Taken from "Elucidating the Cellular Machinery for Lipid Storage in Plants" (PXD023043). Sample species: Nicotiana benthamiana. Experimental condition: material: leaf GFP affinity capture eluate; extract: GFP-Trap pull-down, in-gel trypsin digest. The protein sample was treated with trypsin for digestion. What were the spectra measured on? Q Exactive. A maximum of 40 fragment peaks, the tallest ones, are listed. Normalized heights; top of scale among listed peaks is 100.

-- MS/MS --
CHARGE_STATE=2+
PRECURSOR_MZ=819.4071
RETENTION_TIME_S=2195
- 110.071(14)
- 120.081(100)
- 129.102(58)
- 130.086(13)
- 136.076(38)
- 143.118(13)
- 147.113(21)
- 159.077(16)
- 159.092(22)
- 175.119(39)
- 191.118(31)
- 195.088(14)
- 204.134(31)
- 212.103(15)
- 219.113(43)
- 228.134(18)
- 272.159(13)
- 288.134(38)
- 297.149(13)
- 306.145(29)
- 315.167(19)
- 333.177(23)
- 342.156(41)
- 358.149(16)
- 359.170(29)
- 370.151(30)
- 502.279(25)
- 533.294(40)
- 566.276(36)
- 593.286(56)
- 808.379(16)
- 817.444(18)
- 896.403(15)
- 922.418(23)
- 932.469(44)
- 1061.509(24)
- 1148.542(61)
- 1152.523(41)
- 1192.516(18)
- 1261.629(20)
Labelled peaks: 147.113 is y1+ +K, 204.134 is y2+ +G, 333.177 is y3+ +E, 533.294 is y5+ +SI, 817.444 is y8+ +GNI, 932.469 is y9+ +N[+0.9840], 1061.509 is y10+ +E, 1148.542 is y11+ +S, 1261.629 is y12+ +L, 219.113 is b2+ +FA, 306.145 is b3+ +S, 129.102 is y1-H2O+, 130.086 is y1-NH3+, 315.167 is y3-H2O+, 288.134 is b3-H2O+, 359.170 is b4-H2O+, 191.118 is a2+, 159.077 is int(AS), 228.134 is int(NI), 272.159 is int(SAL), 120.081 is F immonium
Peptide candidates:
#1 FASALSEN[+0.9840]GNISIEGK - very strong, 98%
Precursor mass error: +3.2 ppm; Cleavages seen: 11 of 15; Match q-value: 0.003; Residues whose order the peaks leave open: F1-A2, G9-I11, S12-I13